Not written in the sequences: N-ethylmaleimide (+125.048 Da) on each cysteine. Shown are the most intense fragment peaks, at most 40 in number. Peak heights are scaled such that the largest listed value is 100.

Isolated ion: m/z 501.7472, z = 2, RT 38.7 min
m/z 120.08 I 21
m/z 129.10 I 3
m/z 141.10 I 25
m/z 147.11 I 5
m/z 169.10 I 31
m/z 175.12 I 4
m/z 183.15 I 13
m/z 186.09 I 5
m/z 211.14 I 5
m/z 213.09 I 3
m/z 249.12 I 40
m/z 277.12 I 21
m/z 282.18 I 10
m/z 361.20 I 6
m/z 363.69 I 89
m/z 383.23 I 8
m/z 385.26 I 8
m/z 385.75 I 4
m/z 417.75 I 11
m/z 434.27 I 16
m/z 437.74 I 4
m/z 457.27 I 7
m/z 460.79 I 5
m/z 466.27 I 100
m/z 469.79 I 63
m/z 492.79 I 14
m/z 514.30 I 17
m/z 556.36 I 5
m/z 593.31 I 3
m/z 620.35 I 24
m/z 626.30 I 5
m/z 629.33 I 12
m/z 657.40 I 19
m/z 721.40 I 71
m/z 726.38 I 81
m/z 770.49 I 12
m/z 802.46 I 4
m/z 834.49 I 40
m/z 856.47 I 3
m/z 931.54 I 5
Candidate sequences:
#1 FEPDEPIR (very high, 99%)
Mods: none
Monoisotopic mass: 1001.4818 Da
Precursor mass error: -2.0 ppm
Bonds covered: 5 of 7
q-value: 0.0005
Measured neutral mass: 1001.480 Da
Fragment annotation:
- 120.08: imm. F
- 175.12: y1
- 249.12: a2
- 277.12: b2
- 363.69: y6^2
- 385.26: y3
- 514.30: y4
- 629.33: y5
- 726.38: y6

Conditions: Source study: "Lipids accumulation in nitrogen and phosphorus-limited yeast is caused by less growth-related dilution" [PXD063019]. The study's record names Yarrowia lipolytica and Rhodotorula toruloides. The peptides come from proteins digested with trypsin. Note that fragmentation was by HCD.